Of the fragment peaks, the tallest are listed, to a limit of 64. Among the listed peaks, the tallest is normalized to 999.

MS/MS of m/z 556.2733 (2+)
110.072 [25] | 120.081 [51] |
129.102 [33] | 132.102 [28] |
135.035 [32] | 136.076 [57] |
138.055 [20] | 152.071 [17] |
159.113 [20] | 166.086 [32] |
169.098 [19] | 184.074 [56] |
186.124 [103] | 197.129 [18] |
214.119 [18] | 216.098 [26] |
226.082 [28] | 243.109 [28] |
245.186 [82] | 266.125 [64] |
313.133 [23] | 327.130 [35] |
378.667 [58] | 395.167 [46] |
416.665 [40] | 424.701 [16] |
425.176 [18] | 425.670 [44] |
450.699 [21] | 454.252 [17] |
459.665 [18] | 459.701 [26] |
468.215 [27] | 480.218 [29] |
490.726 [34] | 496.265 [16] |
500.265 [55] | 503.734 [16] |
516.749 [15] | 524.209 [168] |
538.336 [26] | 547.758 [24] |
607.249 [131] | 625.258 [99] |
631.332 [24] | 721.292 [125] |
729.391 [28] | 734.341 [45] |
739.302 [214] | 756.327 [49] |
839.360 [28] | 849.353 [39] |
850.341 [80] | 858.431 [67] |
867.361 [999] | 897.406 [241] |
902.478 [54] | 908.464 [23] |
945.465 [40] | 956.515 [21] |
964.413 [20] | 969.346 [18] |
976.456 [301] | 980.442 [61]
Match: HQEETNQLL (very high, 99%)
Mods: none
Chemical formula: C46H74N14O18
Calculated monoisotopic mass: 1110.5306 Da
Explained intensity: 56%
Backbone bonds with an ion: 7 of 8
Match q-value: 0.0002
From protein: Golgin subfamily A member 4 (GOLGA4, Q13439)
Order taken from the database: H1-Q2
Peak identities: Imm-H at 110.072 | y1 at 132.102 | int TN at 216.098 | int NQ at 243.109 | y2 at 245.186 | b2 at 266.125 | b5++ at 313.133 | b3 at 395.167 | b7-H2O++ at 425.176 | b7-NH3++ at 425.670 | b8++ at 490.726 | b4 at 524.209 | p-NH3++ at 547.758 | b5-H2O at 607.249 | b5 at 625.258 | b6-H2O at 721.292 | b6 at 739.302 | a7 at 839.360 | b7-H2O at 849.353 | b7-NH3 at 850.341 | b7 at 867.361 | b8 at 980.442

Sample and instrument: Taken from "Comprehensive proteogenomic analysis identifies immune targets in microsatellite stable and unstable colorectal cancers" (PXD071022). Species of origin: Homo sapiens. Conditions of this sample: material: primary tumor tissue (colon); clinical group: gastrointestinal stromal tumor; extract: HLA class I peptides (W6/32 immunoprecipitation). Prep note: protease digestion skipped. Mass spectrometer used: Orbitrap Ascend.